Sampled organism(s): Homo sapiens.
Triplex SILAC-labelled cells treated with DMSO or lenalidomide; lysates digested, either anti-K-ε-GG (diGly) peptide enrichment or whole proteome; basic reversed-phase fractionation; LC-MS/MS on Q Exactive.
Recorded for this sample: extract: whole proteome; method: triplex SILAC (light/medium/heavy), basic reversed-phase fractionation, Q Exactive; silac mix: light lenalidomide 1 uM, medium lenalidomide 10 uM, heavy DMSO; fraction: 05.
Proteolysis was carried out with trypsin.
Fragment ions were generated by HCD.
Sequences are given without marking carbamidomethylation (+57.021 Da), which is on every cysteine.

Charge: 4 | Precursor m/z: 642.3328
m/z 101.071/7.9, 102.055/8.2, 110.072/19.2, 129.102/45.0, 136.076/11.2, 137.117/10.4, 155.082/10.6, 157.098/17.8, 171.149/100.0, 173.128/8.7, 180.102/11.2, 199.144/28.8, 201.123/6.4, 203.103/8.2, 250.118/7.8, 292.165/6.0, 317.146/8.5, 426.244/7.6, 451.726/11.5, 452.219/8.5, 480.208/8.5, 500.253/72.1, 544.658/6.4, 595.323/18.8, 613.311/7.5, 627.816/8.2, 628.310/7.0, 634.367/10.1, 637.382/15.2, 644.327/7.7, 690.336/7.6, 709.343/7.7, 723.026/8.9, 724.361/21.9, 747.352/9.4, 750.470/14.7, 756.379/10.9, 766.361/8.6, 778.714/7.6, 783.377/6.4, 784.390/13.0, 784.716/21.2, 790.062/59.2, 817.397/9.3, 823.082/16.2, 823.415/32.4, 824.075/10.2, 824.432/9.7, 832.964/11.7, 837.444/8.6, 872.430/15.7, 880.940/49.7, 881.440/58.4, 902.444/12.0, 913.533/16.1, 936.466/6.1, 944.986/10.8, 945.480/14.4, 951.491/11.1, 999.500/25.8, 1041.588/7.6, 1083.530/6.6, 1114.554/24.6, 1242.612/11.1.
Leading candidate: VVTTNYKPVANHQYNIEYERK
Reliability: 0.99
PTMs: none
Molecular formula: C115H176N32O35
Explained intensity: 62%
From protein: General transcription factor IIF subunit 2 (GTF2F2, P13984)
Position in protein: 148-168
Order taken from the database: N5-Y6, P8-A10, Y18-K21
Interpreted peaks:
101.071 → imm Q
102.055 → imm E
110.072 → imm H
129.102 → y(1)-H2O
136.076 → imm Y
171.149 → a(2)
173.128 → int. VT-CO
199.144 → b(2)
201.123 → int. VT
203.103 → int. TT
292.165 → int. YK
317.146 → int. TTN
480.208 → int. TTNY
595.323 → y(4)
690.336 → y(10)++
724.361 → y(5)
747.352 → y(11)++
756.379 → y(18)+++
790.062 → y(19)+++
823.082 → y(20)+++
823.415 → y(13)-H2O++
837.444 → y(6)
872.430 → y(14)-NH3++
880.940 → y(14)++
881.440 → y(14)++ isotope
936.466 → y(15)-NH3++
944.986 → y(15)++
945.480 → y(15)++ isotope
951.491 → y(7)
1083.530 → y(17)++
1114.554 → y(8)
1242.612 → y(9)